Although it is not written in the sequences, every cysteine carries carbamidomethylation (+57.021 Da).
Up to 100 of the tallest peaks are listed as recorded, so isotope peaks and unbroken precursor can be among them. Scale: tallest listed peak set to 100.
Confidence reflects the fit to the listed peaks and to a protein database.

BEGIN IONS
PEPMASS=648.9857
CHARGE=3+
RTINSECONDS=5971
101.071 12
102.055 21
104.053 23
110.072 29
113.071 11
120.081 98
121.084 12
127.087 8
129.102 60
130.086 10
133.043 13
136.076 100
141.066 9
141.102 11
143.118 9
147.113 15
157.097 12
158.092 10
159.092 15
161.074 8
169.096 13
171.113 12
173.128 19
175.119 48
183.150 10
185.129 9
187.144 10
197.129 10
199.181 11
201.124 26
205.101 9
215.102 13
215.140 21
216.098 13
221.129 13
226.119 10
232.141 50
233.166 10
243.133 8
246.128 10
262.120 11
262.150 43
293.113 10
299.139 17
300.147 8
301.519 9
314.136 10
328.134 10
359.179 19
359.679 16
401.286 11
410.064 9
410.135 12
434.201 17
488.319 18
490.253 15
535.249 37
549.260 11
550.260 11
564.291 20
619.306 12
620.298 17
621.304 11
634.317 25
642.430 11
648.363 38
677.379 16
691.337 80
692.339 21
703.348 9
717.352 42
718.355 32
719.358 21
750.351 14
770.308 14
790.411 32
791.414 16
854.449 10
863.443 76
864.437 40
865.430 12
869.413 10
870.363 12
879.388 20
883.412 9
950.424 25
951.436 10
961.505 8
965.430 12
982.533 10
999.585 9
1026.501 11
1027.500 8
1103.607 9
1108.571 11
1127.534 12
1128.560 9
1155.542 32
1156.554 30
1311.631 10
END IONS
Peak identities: 175.119 (y1 +R), 232.141 (y2 +G), 434.201 (y4 +SD), 535.249 (y5 +T), 634.317 (y6 +V), 691.337 (y7 +G), 790.411 (y8 +V), 564.291 (b4), 677.379 (b5 +I), 863.443 (b7 +AD), 1026.501 (b8 +Y), 1155.542 (b9 +E), 1311.631 (b11 +VG), 158.092 (y1-17), 619.306 (b10-17(2+)), 102.055 (immonium E), 120.081 (immonium F), 136.076 (immonium Y), 121.084 (immonium F+i), 692.339 (y7+i), 791.414 (y8+i), 1027.500 (b8+i), 1156.554 (b9+i)
Leading candidate: RFPYIADYEVGVTSDGR, 99%
Modified residues: none
Molecular formula: C87H129N23O28
Precursor mass error: -1.3 ppm
Intensity explained: 41%
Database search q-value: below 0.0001
Protein: FAD-binding PCMH-type domain-containing protein (DPMN_053546, A0A9D4CMA9)
Location: 857-873

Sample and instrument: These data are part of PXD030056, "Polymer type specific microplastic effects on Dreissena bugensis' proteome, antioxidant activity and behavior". Sample origin: Dreissena rostriformis bugensis. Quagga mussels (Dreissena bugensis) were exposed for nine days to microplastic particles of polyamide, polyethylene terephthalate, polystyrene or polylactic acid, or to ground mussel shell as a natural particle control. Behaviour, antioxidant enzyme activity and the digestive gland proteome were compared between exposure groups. Conditions of this sample: material: digestive gland. Digest: trypsin. The mass spectrometer used for acquisition was Q Exactive HF-X.